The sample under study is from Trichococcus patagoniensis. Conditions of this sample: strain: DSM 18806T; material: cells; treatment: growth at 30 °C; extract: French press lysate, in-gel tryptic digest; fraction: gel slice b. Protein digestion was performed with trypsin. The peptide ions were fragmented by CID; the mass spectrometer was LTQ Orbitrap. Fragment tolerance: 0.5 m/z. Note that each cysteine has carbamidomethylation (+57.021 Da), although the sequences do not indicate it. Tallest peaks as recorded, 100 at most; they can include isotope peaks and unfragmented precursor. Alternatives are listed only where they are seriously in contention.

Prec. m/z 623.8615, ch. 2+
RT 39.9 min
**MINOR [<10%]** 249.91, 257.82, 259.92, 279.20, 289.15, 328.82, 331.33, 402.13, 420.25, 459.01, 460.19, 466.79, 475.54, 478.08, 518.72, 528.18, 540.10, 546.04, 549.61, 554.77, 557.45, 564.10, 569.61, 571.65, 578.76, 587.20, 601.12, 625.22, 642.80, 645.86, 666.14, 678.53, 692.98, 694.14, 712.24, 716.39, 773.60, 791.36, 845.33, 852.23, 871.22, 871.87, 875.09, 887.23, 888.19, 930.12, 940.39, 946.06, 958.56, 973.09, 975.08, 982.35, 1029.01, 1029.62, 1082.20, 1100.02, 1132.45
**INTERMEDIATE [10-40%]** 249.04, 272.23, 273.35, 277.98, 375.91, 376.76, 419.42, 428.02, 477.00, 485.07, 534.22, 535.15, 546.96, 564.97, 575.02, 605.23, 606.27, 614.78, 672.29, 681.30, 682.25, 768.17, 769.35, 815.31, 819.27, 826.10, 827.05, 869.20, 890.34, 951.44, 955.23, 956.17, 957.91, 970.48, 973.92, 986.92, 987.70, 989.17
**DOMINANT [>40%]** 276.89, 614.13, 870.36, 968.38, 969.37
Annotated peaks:
289.15 y3
402.13 y4
601.12 y6
672.29 y7
819.27 y8
890.34 y9
989.17 y10
257.82 b3
428.02 b5
575.02 b6
845.33 b9
940.39 b10-H2O
614.78 prec-H2O(2+)
Plausible peptides: {"TGVVAFAQALAAK": 0.95}
Modifications: none
Formula: C57H95N15O16
Calculated mass: 1245.7081 Da
Precursor error: +0.3 ppm
Explained intensity: 16%
Protein's organism: Trichococcus patagoniensis
Residues the ladder does not order: T1-V3, Q8-A9, A11-K13